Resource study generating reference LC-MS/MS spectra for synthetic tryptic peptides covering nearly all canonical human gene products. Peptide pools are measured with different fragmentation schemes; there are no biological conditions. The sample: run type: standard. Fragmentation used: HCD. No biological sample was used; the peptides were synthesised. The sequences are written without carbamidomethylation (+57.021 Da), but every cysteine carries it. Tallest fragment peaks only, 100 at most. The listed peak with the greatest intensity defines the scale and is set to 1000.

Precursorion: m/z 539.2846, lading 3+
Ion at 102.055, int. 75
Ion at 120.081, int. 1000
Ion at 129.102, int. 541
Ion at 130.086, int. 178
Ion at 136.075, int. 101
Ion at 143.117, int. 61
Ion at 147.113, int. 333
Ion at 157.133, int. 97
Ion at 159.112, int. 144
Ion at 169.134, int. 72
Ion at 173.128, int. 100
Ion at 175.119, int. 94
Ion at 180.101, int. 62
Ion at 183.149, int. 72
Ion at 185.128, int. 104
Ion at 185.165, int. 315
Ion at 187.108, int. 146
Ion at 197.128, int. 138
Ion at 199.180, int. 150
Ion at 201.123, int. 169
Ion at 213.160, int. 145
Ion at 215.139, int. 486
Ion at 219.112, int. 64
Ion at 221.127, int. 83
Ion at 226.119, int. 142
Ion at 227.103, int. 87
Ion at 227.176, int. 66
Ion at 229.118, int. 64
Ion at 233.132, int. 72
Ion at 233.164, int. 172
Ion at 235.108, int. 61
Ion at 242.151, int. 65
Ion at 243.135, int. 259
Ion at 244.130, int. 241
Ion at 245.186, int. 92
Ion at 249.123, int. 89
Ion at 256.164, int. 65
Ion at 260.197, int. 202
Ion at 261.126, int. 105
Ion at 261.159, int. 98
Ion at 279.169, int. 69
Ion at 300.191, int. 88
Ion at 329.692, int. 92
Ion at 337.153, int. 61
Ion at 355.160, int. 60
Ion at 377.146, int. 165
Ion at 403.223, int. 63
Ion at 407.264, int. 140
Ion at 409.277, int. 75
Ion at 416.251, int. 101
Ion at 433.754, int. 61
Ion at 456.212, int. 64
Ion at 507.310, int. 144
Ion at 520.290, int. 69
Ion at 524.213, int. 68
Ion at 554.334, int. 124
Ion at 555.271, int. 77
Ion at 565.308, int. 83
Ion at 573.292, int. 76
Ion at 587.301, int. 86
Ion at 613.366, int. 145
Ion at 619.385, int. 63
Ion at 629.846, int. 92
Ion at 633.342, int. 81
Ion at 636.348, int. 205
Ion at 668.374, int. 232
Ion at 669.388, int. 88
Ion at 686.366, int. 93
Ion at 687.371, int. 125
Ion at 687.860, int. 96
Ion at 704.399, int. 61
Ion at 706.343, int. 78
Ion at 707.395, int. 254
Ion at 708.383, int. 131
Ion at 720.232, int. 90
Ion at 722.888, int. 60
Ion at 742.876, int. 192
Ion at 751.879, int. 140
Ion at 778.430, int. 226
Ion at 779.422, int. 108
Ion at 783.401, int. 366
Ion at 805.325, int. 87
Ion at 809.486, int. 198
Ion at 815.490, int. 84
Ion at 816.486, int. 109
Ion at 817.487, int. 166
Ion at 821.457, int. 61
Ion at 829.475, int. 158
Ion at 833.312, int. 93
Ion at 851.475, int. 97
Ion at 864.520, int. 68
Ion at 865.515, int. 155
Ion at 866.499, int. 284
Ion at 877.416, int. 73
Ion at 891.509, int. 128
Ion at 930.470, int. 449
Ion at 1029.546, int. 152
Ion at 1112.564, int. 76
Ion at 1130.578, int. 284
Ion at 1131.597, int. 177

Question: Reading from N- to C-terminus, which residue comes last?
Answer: Lysine (K).

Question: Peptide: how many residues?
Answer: A total of 13 residues.

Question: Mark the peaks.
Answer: 147.113 [y_1 +K], 260.197 [y_2 +I], 407.264 [y_3 +F], 554.334 [y_4 +F], 668.374 [y_5 +N], 783.401 [y_6 +D], 930.470 [y_7 +F], 1029.546 [y_8 +V], 1130.578 [y_9 +T], 629.846 [y_10^2+ +K], 687.371 [y_11^2+ +D], 751.879 [y_12^2+ +E], 243.135 [b_2 +LE], 587.301 [b_5 +DKT], 686.366 [b_6 +V], 129.102 [y_1-H2O], 130.086 [y_1-NH3], 1112.564 [y_9-H2O], 742.876 [y_12-H2O^2+], 215.139 [a_2], 377.146 [int FDN], 524.213 [int FDNF], 102.055 [E immonium], 120.081 [F immonium]

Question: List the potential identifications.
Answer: {"LEDKTVFDNFFIK": "99%"}

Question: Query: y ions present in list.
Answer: y1, y2, y3, y4, y5, y6, y7, y8, y9, y10, y11 and y12.

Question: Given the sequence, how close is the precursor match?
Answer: Theoretical m/z 539.2837; mass error +1.6 ppm.

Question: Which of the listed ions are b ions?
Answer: b2, b5 and b6.

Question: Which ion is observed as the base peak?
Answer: Identity of m/z 120.081: F immonium - the immonium ion of phenylalanine.